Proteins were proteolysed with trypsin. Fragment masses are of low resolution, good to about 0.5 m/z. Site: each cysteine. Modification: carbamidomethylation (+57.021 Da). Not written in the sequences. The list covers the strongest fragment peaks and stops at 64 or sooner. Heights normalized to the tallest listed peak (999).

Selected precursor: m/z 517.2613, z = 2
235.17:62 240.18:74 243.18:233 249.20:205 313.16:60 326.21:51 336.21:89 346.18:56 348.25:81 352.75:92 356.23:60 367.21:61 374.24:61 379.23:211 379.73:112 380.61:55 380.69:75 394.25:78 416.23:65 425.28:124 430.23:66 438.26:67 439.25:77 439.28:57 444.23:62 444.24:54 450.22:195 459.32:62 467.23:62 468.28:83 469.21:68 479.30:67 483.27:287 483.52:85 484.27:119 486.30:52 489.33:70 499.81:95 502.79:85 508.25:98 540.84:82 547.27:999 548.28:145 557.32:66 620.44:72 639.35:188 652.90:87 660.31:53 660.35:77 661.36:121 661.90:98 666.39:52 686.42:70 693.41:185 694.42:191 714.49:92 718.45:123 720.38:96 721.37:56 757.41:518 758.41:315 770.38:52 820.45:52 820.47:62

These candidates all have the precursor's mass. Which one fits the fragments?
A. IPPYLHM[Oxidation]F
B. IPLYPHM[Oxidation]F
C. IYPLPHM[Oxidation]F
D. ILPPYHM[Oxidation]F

The peptide is IYPLPHM[Oxidation]F (C). In terms of matched b and y ions, the counts are 3 for A, 4 for B, 8 for C and 3 for D.

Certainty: almost certain
Peak annotations: 313.16: y2, 450.22: y3, 547.27: y4, 660.35: y5, 757.41: y6, 379.23: y6(2+), 374.24: b3, 356.23: b3-H2O, 249.20: a2, 346.18: a3, 508.25: precursor-H2O(2+), 548.28: y4+i, 758.41: y6+i